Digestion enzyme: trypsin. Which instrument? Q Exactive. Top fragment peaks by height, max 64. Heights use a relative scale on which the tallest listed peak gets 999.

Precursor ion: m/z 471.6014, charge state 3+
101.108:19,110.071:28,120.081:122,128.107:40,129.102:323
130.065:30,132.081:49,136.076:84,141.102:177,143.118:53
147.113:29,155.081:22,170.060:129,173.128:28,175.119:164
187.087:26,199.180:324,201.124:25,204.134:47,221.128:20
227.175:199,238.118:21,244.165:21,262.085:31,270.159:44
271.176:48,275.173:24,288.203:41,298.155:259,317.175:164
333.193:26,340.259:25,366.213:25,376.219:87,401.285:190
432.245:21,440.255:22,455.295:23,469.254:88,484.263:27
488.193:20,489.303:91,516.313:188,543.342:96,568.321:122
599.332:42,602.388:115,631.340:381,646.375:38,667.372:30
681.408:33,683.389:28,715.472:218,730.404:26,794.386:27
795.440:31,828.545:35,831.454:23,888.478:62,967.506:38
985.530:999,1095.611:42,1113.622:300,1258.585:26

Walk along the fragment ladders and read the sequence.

The precursor's neutral mass is 1411.782 Da, given m/z 471.6014 and charge 3+.

y series from the C-terminal end, starting value H2O + H+ (19.018):
y1 175.119: +156.101 = R
y2 288.203: +113.084 = L/I
y3 401.285: +113.082 = L/I
y4 516.313: +115.028 = D
y5 631.340: +115.027 = D
y6 730.404: +99.064 = V
y7 831.454: +101.050 = T
y8 888.478: +57.024 = G
y9 985.530: +97.052 = P
y10 1113.622: +128.092 = K
End of the y ladder to MH+: 299.17 = tentatively L/I + W, order unknown

Combined: [gap 299.17]KPGTVDDLLR. These steps give only the mass of each gap. Read L as L or I.

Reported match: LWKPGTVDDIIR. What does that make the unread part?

LW accounts for the 299.17 gap (calc. 299.163).
The whole peptide comes to 1411.782 Da, against 1411.782 measured.

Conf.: 99%
Peak assignments: 985.530 y9, 631.340 y5, 199.180 int(II-CO), 1113.622 y10, 227.175 int(II), 401.285 y3, 516.313 y4, 175.119 y1, 469.254 int(WKPG), 888.478 y8, 271.176 y2-NH3, 1095.611 y10-H2O, 288.203 y2, 683.389 b6, 173.128 int(TV-CO), 484.263 y9-H2O^2, 333.193 b6-H2O^2, 730.404 y6, 201.124 int(TV), 831.454 y7, 155.081 int(PG), 101.108 immonium K